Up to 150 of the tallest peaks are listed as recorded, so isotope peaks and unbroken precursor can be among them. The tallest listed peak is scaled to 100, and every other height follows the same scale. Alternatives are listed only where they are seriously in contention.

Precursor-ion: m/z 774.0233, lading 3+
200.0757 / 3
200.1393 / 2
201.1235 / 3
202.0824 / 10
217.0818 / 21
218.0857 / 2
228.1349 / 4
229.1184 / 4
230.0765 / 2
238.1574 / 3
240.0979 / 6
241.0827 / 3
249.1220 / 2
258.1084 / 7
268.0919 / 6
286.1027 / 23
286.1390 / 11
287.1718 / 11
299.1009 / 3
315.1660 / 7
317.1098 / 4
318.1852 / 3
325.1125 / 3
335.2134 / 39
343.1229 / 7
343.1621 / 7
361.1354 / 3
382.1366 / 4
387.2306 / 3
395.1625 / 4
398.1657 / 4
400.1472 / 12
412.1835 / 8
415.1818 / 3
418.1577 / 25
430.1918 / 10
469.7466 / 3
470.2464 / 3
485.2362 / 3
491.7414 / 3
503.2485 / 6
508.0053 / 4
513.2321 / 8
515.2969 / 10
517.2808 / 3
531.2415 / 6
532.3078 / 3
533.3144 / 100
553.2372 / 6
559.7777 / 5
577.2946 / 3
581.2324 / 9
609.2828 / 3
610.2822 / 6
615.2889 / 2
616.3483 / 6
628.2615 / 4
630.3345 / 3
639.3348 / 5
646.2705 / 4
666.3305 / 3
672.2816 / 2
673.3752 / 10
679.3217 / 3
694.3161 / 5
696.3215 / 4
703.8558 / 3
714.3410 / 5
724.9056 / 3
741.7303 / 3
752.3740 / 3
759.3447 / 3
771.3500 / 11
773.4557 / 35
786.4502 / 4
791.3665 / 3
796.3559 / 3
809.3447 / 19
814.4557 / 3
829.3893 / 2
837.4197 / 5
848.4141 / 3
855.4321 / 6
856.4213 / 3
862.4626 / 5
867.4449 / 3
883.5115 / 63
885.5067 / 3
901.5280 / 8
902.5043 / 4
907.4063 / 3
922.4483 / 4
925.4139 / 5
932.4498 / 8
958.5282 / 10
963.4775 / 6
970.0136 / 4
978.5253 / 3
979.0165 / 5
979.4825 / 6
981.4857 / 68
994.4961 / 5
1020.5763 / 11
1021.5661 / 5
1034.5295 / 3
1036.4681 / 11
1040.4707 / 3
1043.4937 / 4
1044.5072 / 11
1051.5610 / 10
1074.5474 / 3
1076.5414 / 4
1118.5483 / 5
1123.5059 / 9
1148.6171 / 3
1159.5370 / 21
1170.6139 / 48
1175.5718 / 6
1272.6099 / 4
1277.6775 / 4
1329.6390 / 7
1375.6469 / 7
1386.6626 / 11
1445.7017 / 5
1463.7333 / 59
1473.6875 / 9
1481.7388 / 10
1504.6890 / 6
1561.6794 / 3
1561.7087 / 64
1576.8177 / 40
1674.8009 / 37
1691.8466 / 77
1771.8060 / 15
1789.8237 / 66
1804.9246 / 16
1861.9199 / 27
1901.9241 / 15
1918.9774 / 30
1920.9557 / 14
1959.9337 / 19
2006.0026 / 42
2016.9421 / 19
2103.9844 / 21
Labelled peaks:
| m/z | ion |
|---|---|
| 238.1574 | y2 +GR(+6.02) |
| 335.2134 | y3 +P |
| 533.3144 | y5 +PT |
| 771.3500 | y7 +GT(+79.97) |
| 981.4857 | y9 +PL |
| 1118.5483 | y10 +H |
| 559.7777 | y10++ |
| 1375.6469 | y12 +EQ |
| 1504.6890 | y13 +E |
| 1561.7087 | y14 +G |
| 1674.8009 | y15 +L |
| 1789.8237 | y16 +D |
| 1959.9337 | y18 +GI |
| 2016.9421 | y19 +G |
| 2103.9844 | y20 +S |
| 217.0818 | b2 +DT |
| 361.1354 | b4 +SG |
| 418.1577 | b5 +G |
| 531.2415 | b6 +I |
| 646.2705 | b7 +D |
| 759.3447 | b8 +L |
| 318.1852 | y3-NH3 |
| 616.3483 | y6-H3PO4 |
| 696.3215 | y6-H2O |
| 673.3752 | y7-H3PO4 |
| 786.4502 | y8-H3PO4 |
| 883.5115 | y9-H3PO4 |
| 963.4775 | y9-H2O |
| 1020.5763 | y10-H3PO4 |
| 1148.6171 | y11-H3PO4 |
| 615.2889 | y11-NH3++ |
| 1277.6775 | y12-H3PO4 |
| 639.3348 | y12-H3PO4++ |
| 679.3217 | y12-H2O++ |
| 703.8558 | y13-H3PO4++ |
| 1463.7333 | y14-H3PO4 |
| 1576.8177 | y15-H3PO4 |
| 829.3893 | y15-NH3++ |
| 1691.8466 | y16-H3PO4 |
| 1771.8060 | y16-H2O |
| 1804.9246 | y17-H3PO4 |
| 1918.9774 | y19-H3PO4 |
| 2006.0026 | y20-H3PO4 |
| 1043.4937 | y20-H2O++ |
| 286.1027 | b3-H2O |
| 343.1229 | b4-H2O |
| 400.1472 | b5-H2O |
| 513.2321 | b6-H2O |
| 628.2615 | b7-H2O |
| 503.2485 | a6 |
| 201.1235 | int ID-CO |
| 202.0824 | int SGG |
| 228.1349 | int GGI |
| 229.1184 | int ID |
| 240.0979 | int EQ-H2O |
| 258.1084 | int EQ |
| 286.1390 | int GID |
| 315.1660 | int SGGI |
| 343.1621 | int GGID |
| 415.1818 | int DLGE |
| 218.0857 | b2 iso1 |
Best hit: DTSGGIDLGEEQHPLGT(+79.97)PTPGR(+6.02) 99%
Calculated mass: 2319.0476 Da; Mass error: +0.2 ppm; Intensity explained: 66%; From protein: Bromodomain adjacent to zinc finger domain protein 2B (BAZ2B, Q9UIF8); Position in protein: 1267-1288; Organism: Homo sapiens; Order not shown by the fragments: D1-T2, E11-Q12, P14-L15, G16-T17, P18-T19, G21-R22

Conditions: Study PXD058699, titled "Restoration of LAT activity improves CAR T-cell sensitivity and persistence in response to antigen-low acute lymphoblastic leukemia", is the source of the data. Species sampled: Homo sapiens. The protease here was trypsin. Run on Q Exactive HF-X. Processing: isotope clusters collapsed and converted to charge 1; other peaks left as measured.